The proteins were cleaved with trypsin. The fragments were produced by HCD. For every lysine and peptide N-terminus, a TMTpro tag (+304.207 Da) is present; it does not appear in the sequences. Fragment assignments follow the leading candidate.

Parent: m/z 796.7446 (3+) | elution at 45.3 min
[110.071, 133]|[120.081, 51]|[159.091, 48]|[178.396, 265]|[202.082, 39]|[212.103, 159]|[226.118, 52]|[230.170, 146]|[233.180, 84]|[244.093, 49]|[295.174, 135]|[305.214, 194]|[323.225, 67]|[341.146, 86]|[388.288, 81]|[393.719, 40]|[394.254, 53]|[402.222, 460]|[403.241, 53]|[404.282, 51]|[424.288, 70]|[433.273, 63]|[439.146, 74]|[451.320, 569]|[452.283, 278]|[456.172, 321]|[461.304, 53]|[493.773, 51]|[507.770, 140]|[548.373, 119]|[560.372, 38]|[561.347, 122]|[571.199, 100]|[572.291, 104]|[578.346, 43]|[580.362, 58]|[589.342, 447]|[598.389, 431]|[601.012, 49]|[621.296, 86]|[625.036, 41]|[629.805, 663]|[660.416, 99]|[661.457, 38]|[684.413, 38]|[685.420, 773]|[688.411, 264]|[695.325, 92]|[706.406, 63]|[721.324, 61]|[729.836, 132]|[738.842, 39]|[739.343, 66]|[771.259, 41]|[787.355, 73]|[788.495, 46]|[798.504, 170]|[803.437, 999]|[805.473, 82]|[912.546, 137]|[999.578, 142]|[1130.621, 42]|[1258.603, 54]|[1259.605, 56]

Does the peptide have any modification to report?
No reportable modification.

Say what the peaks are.
451.320 = y1 +K; 598.389 = y2 +F; 685.420 = y3 +S; 798.504 = y4 +L; 912.546 = y5 +N; 999.578 = y6 +S; 1130.621 = y7 +M; 452.283 = b1 +F; 589.342 = b2 +H; 295.174 = b2++; 688.411 = b3 +V; 803.437 = b4 +D; 402.222 = b4++; 507.770 = b6++ +PN; 572.291 = b7++ +E; 1258.603 = b8 +D; 629.805 = b8++; 695.325 = b9++ +M; 738.842 = b10++ +S; 621.296 = b8-NH3++; 729.836 = b10-H2O++; 787.355 = b11-NH3++; 424.288 = a1; 561.347 = a2; 660.416 = a3; 202.082 = int(SN); 212.103 = int(PN); 244.093 = int(NE); 341.146 = int(PNE); 456.172 = int(DPNE); 110.071 = immonium H; 120.081 = immonium F; 305.214 = intact tag; 739.343 = b10++ 13C; 1259.605 = b8 13C

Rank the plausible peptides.
FHVDPNEDMSNLSFK, 99%

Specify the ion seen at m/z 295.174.
That peak, m/z 295.174, is b2++: the first 2 residues (FH), charge 2+.

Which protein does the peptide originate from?
Coupling of ubiquitin conjugation to ER degradation protein 1 (CUE1, A6ZMX9), residues 155 to 169.